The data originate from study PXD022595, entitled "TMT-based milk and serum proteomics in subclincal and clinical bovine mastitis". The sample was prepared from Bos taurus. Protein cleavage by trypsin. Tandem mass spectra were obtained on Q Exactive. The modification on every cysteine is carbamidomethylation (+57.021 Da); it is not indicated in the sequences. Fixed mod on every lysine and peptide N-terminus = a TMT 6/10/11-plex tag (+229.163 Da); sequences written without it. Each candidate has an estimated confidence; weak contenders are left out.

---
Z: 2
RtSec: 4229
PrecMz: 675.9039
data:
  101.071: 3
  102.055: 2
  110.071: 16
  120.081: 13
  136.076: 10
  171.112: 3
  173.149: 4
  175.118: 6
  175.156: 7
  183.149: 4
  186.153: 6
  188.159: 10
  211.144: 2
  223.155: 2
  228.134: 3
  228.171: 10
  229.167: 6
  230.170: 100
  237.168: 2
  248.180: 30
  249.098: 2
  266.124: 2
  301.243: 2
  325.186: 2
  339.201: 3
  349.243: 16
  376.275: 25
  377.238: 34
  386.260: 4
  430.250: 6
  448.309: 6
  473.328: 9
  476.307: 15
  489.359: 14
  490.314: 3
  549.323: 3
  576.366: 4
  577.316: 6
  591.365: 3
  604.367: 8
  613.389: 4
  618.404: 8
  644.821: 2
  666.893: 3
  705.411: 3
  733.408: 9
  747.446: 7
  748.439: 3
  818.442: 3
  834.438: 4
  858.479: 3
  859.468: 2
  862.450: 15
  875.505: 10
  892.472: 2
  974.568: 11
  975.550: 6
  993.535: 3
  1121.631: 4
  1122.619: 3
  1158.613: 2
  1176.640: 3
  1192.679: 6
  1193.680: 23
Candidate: FVQEELK, 0.99
Modifications: only the fixed ones; Formula: C57[13C]8H105N11[15N]2O17; Calculated monoisotopic mass: 1349.7960 Da; Mass error: -2.1 ppm; Explained intensity: 56%; Bond coverage: 6 of 6; Neutral mass: 1349.793 Da; Specificity: one end was not made by the enzyme
Fragment annotation: 230.170 (intact tag); 377.238 (b1); 376.275 (y1); 349.243 (a1); 862.450 (b5); 476.307 (b2); 489.359 (y2); 120.081 (F immonium); 974.568 (y6); 875.505 (y5); 733.408 (b4); 604.367 (b3); 618.404 (y3); 747.446 (y4); 448.309 (a2); 576.366 (a3); 705.411 (a4); 858.479 (y5-17); 101.071 (Q immonium); 102.055 (E immonium)